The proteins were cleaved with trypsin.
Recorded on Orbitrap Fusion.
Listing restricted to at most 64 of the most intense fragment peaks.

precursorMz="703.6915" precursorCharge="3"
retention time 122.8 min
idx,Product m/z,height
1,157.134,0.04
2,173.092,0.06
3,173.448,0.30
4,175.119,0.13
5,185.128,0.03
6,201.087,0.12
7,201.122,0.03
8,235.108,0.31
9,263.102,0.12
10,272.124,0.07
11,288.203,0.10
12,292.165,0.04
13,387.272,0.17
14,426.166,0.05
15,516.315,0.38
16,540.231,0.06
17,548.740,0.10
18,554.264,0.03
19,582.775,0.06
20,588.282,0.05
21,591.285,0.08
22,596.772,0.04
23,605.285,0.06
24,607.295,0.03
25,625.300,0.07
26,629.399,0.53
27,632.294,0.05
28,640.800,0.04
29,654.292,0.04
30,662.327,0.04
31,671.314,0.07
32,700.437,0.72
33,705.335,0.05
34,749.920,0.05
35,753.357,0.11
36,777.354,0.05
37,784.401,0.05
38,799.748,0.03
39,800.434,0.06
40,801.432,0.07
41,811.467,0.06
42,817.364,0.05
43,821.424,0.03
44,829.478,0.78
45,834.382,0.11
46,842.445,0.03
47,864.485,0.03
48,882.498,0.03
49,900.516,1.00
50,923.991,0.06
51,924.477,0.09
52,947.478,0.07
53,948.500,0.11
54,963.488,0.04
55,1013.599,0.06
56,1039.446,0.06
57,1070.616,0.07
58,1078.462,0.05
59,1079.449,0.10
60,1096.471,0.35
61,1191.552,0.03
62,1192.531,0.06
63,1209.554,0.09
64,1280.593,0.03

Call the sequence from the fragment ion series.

The precursor is at m/z 703.6915, its charge is 3+, and its neutral mass is 2108.053 Da.

y ions, from the C-terminus, starting at water plus a proton (19.018):
y1 175.119: +156.101 = R
y2 288.203: +113.084 = L/I
y3 387.272: +99.069 = V
y4 516.315: +129.043 = E
y5 629.399: +113.084 = L/I
y6 700.437: +71.038 = A
y7 829.478: +129.041 = E
y8 900.516: +71.038 = A
y9 1013.599: +113.083 = L/I
y10 1070.616: +57.017 = G
Delta mass, final y ion to intact peptide (MH+): 1038.44 = residues not identified by this step

b ions read from the N-terminal end; the starting point is a proton (1.007):
b2 263.102: +262.095 = a gap that fits D + F, or M + M (order open)
b3 426.166: +163.064 = Y
b4 554.264: +128.098 = K
b5 625.300: +71.036 = A
b6 753.357: +128.057 = Q
b? 1039.446: +286.089 = residues not identified by this step
b? 1096.471: +57.025 = G
b? 1209.554: +113.083 = L/I
b? 1280.593: +71.039 = A

What the steps support is [262.095]YKAQ[286.089]GLAEALEVLR; they leave the rest open. I and L are not distinguished.

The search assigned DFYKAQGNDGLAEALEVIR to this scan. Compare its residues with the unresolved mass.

262.095 Da is DF, whose residues add up to 262.095.
286.089 Da is GND, whose residues add up to 286.091.
Its calculated mass is 2108.054 Da, and the precursor gives 2108.053.

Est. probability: 99%
Marked peaks:
175.12	y1
288.20	y2
387.27	y3
516.32	y4
629.40	y5
700.44	y6
829.48	y7
900.52	y8
1013.60	y9
1070.62	y10
923.99	y17 2+
263.10	b2
426.17	b3
554.26	b4
625.30	b5
753.36	b6
1039.45	b9
1096.47	b10
548.74	b10 2+
1209.55	b11
605.29	b11 2+
1280.59	b12
640.80	b12 2+
811.47	y7-H2O
882.50	y8-H2O
1078.46	b10-H2O
1079.45	b10-NH3
540.23	b10-NH3 2+
1191.55	b11-H2O
1192.53	b11-NH3
596.77	b11-NH3 2+
235.11	a2
157.13	internal-LA-CO
173.09	internal-AE-CO
185.13	internal-LA
201.09	internal-AE
272.12	internal-AEA
292.17	internal-YK